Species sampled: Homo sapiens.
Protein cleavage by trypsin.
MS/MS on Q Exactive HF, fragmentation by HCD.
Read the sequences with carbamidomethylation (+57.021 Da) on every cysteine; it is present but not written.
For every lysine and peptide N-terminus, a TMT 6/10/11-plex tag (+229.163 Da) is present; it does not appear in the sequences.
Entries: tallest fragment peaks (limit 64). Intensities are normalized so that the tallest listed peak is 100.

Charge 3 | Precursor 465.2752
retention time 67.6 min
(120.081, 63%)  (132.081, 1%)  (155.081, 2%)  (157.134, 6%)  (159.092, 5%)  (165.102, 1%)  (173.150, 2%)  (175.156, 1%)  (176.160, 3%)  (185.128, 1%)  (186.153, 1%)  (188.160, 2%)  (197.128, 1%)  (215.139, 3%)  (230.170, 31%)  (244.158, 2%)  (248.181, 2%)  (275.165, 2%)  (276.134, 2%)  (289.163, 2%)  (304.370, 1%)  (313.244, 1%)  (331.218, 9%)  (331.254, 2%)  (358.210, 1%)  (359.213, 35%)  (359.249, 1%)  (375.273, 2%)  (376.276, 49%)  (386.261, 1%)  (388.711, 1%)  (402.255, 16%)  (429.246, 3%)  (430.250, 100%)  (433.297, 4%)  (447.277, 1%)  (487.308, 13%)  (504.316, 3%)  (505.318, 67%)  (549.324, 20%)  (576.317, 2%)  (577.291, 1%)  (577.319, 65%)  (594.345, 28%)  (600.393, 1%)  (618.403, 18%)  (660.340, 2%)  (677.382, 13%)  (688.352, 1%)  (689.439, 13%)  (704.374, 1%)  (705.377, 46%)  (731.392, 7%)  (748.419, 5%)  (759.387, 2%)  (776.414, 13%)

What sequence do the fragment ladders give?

The 3+ precursor ion, m/z 465.2752, has neutral mass 1392.804 Da.

Series: y; read from: C-terminus; start: water plus a proton (19.018):
y1 376.276: +357.258 = K(+229.16)
y2 505.318: +129.042 = E
y3 618.403: +113.085 = L/I
y4 689.439: +71.036 = A
Remainder from the last y ion to MH+: 704.37 = a stretch of undetermined residues

With a proton (1.007) as the starting point, the b ladder from the N-terminus reads:
b1 359.213: +358.206 = E with the terminal +229.16
b2 430.250: +71.037 = A
b3 577.319: +147.069 = F
b4 705.377: +128.058 = Q
b5 776.414: +71.037 = A
From the last b ion to the whole peptide (MH+ - H2O): 599.39 = a stretch of undetermined residues

EAFQALEK matches; calculated mass 1392.802 Da. These steps cannot tell L from I.

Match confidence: 99%
Ions assigned: {"immonium F": 120.081, "int AL-CO": 157.134, "int AL": 185.128, "whole tag": 230.170, "y_2-H2O²⁺": 244.158, "int FQ": 276.134, "a_1": 331.218, "b_1": 359.213, "y_1-NH3": 359.249, "y_1": 376.276, "a_2": 402.255, "b_2": 430.250, "y_2-H2O": 487.308, "y_2": 505.318, "a_3": 549.324, "b_3": 577.319, "y_3-H2O": 600.393, "y_3": 618.403, "a_4": 677.382, "b_4-NH3": 688.352, "y_4": 689.439, "b_4": 705.377, "a_5": 748.419, "b_5-NH3": 759.387, "b_5": 776.414}